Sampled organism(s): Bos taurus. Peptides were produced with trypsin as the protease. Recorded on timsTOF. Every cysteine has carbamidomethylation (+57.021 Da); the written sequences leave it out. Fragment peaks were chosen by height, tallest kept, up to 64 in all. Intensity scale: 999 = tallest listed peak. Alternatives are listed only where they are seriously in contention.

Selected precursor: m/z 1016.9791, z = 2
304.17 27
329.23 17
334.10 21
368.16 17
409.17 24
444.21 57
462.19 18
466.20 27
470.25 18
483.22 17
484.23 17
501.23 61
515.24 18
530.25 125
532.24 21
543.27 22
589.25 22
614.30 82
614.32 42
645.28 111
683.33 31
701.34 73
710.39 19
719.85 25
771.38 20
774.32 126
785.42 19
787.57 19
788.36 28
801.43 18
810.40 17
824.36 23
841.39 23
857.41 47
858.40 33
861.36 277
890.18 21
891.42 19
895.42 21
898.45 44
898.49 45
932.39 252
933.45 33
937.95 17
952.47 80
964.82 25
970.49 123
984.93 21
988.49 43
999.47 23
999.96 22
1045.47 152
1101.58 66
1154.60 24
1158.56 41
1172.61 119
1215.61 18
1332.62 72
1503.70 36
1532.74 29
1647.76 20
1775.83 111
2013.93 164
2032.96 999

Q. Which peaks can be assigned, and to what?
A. 530.25 -> y4; 645.28 -> y5 +D; 774.32 -> y6 +E; 861.36 -> y7 +S; 932.39 -> y8 +A; 1045.47 -> y9 +L; 1158.56 -> y10 +I; 1332.62 -> y12 +SS; 1532.74 -> y14 +LS; 1647.76 -> y15 +D; 1775.83 -> y16 +Q; 937.95 -> y17^2 +V; 501.23 -> b5; 614.32 -> b6 +L; 701.34 -> b7 +S; 988.49 -> b10 +SSI; 1101.58 -> b11 +L; 1172.61 -> b12 +A; 1503.70 -> b15 +SED; 483.22 -> b5-H2O; 683.33 -> b7-H2O; 970.49 -> b10-H2O; 1154.60 -> b12-H2O; 2032.96 -> parent; 444.21 -> int QDLS

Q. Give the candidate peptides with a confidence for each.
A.
1. SAVQDLSSSILASEDPEER, probability 99%

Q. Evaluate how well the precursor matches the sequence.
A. The calculated m/z is 1016.9871, so the error is -7.9 ppm.

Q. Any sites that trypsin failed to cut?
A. None.

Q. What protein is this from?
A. Presenilin-1 (PSEN1, Q9XT97), residues 370 to 388.

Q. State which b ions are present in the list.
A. b5, b6, b7, b10, b11, b12 and b15.